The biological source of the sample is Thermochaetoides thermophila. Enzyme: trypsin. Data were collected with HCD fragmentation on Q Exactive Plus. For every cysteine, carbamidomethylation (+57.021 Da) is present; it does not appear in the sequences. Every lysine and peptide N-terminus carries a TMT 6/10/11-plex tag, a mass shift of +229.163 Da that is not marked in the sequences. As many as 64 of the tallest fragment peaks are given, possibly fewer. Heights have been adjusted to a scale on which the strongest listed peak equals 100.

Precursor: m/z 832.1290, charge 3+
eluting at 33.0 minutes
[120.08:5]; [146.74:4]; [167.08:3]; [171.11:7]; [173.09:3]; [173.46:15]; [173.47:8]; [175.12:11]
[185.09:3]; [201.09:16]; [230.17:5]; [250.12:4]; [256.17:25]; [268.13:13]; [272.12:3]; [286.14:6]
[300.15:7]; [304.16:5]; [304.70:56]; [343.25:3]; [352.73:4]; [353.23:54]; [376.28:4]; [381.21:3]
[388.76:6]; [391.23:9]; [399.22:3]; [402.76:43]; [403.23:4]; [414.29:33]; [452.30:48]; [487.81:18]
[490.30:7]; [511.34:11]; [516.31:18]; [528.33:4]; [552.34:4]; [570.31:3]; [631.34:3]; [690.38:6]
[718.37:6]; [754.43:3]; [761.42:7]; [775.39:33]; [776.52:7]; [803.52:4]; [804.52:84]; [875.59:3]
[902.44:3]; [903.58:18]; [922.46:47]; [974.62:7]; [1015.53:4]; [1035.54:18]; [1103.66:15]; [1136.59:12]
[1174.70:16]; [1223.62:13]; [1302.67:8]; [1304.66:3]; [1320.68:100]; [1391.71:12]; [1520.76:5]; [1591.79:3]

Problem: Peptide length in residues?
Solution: Peptide length = 22 residues.

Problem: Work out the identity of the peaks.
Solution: 175.12 = y_1 | 304.16 = y_2 | 403.23 = y_3 | 516.31 = y_4 | 631.34 = y_5 | 718.37 = y_6 | 775.39 = y_7 | 922.46 = y_8 | 1035.54 = y_9 | 1136.59 = y_10 | 1223.62 = y_11 | 1320.68 = y_12 | 1391.71 = y_13 | 1520.76 = y_14 | 1591.79 = y_15 | 343.25 = b_1 | 414.29 = b_2 | 511.34 = b_3 | 804.52 = b_6 | 903.58 = b_7 | 974.62 = b_8 | 1103.66 = b_9 | 1174.70 = b_10 | 1302.67 = y_12-H2O | 776.52 = a_6 | 875.59 = a_7 | 167.08 = PS-H2O internal | 171.11 = VA internal | 173.09 = AE-CO internal | 185.09 = PS internal | 201.09 = AE internal | 268.13 = PST-H2O internal | 272.12 = AEA internal | 286.14 = PST internal | 300.15 = VAE internal | 391.23 = PPPV internal | 399.22 = VVAE internal | 490.30 = PPPVV internal | 120.08 = F immonium | 230.17 = whole tag

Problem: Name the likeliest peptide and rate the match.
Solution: LAPPPVVAEAPSTLFGSDLVER
Reliability: 99%

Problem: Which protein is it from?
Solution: GTPase-activating protein for-like protein (CTHT_0033600, G0S5U0, Chaetomium thermophilum), residues 871 to 892.

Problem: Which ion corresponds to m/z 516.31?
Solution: What appears at m/z 516.31 is y_4, namely the last 4 residues (LVER), charge 1+.

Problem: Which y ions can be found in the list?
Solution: y1, y2, y3, y4, y5, y6, y7, y8, y9, y10, y11, y12, y13, y14 and y15.

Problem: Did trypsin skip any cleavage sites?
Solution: There are none.